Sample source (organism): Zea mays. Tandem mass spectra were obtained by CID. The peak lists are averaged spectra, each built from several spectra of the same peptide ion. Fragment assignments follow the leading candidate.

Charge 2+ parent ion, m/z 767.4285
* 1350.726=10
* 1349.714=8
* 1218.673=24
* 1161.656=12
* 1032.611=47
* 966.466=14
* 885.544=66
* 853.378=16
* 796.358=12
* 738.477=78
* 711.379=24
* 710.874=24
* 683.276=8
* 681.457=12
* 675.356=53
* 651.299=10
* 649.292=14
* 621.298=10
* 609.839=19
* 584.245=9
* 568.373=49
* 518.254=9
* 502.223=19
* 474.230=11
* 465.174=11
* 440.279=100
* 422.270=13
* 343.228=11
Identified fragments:
* 343.228 = y3
* 440.279 = y4
* 568.373 = y5
* 681.457 = y6
* 738.477 = y7
* 885.544 = y8
* 1032.611 = y9
* 1161.656 = y10
* 1218.673 = y11
* 609.839 = y11²⁺
* 1349.714 = y12
* 675.356 = y12²⁺
* 710.874 = y13²⁺
* 502.223 = b5
* 649.292 = b6
* 796.358 = b7
* 853.378 = b8
* 966.466 = b9
* 422.270 = y4-H2O
* 474.230 = a5
* 621.298 = a6
* 465.174 = internal-MGEF
* 711.379 = y13²⁺+i
* 1350.726 = y12+i
Leading candidate: LAMGEFFGIKPPVK, 0.99
Molecular formula: C74H116N16O17S | Theoretical neutral mass: 1532.8425 Da | Explained intensity: 95% | Bonds covered: 11 of 13